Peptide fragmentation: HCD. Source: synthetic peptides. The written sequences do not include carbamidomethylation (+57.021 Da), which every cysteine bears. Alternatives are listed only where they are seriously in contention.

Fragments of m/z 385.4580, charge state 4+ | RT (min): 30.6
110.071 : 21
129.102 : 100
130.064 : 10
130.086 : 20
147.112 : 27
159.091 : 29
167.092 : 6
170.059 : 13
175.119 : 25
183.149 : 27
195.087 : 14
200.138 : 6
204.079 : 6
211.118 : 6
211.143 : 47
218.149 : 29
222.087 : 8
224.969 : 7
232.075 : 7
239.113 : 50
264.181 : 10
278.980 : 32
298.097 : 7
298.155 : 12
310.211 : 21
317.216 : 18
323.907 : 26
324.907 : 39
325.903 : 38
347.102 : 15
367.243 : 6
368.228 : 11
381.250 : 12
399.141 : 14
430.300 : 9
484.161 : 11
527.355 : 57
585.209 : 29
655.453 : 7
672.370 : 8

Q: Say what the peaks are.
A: y1 147.112 | y2 218.149 | y3 317.216 | y4 430.300 | y5 527.355 | y5²⁺ 264.181 | y6 655.453 | y1-H2O 129.102 | y1-NH3 130.086 | y2-H2O 200.138 | internal-PLV 310.211 | internal-CAD 347.102 | internal-PLVA 381.250 | internal-THC 399.141 | internal-HCAD 484.161 | immonium H 110.071 | immonium W 159.091

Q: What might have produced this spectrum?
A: LTHCADWKPLVAK
Certainty: 0.99

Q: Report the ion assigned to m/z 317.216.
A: The peak at m/z 317.216 comes from y3, that is, the last 3 residues (VAK), charge 1+.